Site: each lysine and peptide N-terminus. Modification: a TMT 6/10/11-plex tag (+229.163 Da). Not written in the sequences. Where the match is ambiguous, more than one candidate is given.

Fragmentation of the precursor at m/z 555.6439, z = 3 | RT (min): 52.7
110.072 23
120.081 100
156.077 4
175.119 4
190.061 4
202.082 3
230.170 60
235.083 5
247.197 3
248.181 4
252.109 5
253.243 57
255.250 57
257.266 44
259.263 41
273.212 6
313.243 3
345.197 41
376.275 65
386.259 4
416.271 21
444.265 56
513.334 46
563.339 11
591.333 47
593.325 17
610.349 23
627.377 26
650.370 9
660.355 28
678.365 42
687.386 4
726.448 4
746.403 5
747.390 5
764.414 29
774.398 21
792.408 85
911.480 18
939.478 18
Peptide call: DVFSNFVNHK
Est. probability: 0.99
Modifications: only the fixed ones; Molecular formula: C71[13C]8H119N17[15N]2O20; Theoretical neutral mass: 1663.9088 Da; Intensity explained: 75%; Cleavages seen: 9 of 9; From protein: EF-hand domain-containing protein (KIW84_074077, A0A9D4VT33); Position in protein: 25-34; Species: Pisum sativum; Neutral mass: 1663.910 Da; Order taken from the database: none
Ions assigned: 110.072 is immonium H; 120.081 is immonium F; 202.082 is int. SN; 230.170 is cleaved tag; 252.109 is int. NH; 345.197 is b1; 376.275 is y1; 416.271 is a2; 444.265 is b2; 513.334 is y2; 563.339 is a3; 591.333 is b3; 610.349 is y3-NH3; 627.377 is y3; 650.370 is a4; 660.355 is b4-H2O; 678.365 is b4; 726.448 is y4; 764.414 is a5; 774.398 is b5-H2O; 792.408 is b5; 911.480 is a6; 939.478 is b6

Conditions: In terms of species, the sample is from Lathyrus oleraceus subsp. oleraceus. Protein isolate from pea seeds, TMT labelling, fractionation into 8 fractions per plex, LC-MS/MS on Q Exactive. Sample details: material: seed protein isolate. Digestion was done with trypsin. Acquisition was done on Q Exactive.